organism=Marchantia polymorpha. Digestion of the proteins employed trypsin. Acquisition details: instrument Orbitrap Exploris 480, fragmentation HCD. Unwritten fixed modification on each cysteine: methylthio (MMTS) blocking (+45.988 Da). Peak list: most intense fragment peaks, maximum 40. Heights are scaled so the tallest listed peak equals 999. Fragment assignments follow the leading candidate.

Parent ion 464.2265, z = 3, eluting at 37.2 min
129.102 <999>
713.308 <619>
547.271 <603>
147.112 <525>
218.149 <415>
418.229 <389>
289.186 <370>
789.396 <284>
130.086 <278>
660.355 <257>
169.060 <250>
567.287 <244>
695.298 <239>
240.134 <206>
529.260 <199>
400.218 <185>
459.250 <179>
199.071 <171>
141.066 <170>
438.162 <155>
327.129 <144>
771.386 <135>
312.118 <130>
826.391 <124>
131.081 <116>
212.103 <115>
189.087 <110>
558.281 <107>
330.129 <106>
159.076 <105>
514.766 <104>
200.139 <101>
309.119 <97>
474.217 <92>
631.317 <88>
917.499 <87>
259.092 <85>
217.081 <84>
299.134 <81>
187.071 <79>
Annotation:
147.112 → y_1
218.149 → y_2
289.186 → y_3
418.229 → y_4
547.271 → y_5
660.355 → y_6
789.396 → y_7
917.499 → y_8
459.250 → y_8 2+
567.287 → y_10 2+
631.317 → y_12 2+
187.071 → b_2
129.102 → y_1-H2O
130.086 → y_1-NH3
200.139 → y_2-H2O
400.218 → y_4-H2O
529.260 → y_5-H2O
771.386 → y_7-H2O
514.766 → y_9-H2O 2+
558.281 → y_10-H2O 2+
169.060 → b_2-H2O
327.129 → b_4-H2O
713.308 → b_7-H2O
826.391 → b_8-H2O
159.076 → a_2
189.087 → internal SE-CO
199.071 → internal SE-H2O
217.081 → internal SE
259.092 → internal EE
312.118 → internal EEA-H2O
330.129 → internal EEA
474.217 → internal SEKE
Top hit: EGASEKEIEEAAK
ID confidence: very strong
Also possible: n/a
Mods: none
Precursor mass error: -3.4 ppm
Bonds covered: 11 of 12
Measured neutral mass: 1389.658 Da